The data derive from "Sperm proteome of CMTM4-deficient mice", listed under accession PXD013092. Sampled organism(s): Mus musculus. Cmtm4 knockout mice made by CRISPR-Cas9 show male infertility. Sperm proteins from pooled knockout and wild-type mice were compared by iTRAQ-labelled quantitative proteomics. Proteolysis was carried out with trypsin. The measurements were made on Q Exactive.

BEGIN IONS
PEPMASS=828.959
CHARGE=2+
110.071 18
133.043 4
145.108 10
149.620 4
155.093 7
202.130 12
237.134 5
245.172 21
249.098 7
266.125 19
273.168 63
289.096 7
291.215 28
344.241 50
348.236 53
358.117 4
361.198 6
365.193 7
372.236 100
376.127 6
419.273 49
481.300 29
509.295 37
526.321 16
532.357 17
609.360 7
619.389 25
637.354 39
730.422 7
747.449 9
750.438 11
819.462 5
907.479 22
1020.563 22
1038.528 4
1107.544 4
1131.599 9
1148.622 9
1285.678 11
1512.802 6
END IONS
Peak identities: 110.071 immonium H, 133.043 immonium C(cam), 145.108 cleaved tag, 202.130 b1, 237.134 int(VH), 245.172 a2, 266.125 int(HQ), 273.168 b2, 289.096 int(C[Carbamidomethyl]Q), 291.215 y1, 344.241 a3, 348.236 y2, 358.117 int(C[Carbamidomethyl]QS-H2O), 365.193 int(VHQ), 372.236 b3, 376.127 int(C[Carbamidomethyl]QS), 419.273 y3, 481.300 a4, 509.295 b4, 532.357 y4, 609.360 a5, 619.389 y5, 637.354 b5, 730.422 y6-NH3, 747.449 y6, 750.438 b6, 907.479 y7, 1020.563 y8, 1038.528 b8, 1107.544 b9-H2O, 1131.599 y9-NH3, 1148.622 y9, 1285.678 y10
ID: [iTRAQ4plex]-GAVHQLC[Carbamidomethyl]QSLAGK[iTRAQ4plex], almost certain
Mods: an iTRAQ 4-plex tag on the N-terminus, carbamidomethylation on C7 and an iTRAQ 4-plex tag on K13
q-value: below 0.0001
From protein: Dihydropteridine reductase (Qdpr, Q8BVI4)
Protein's organism: Mus musculus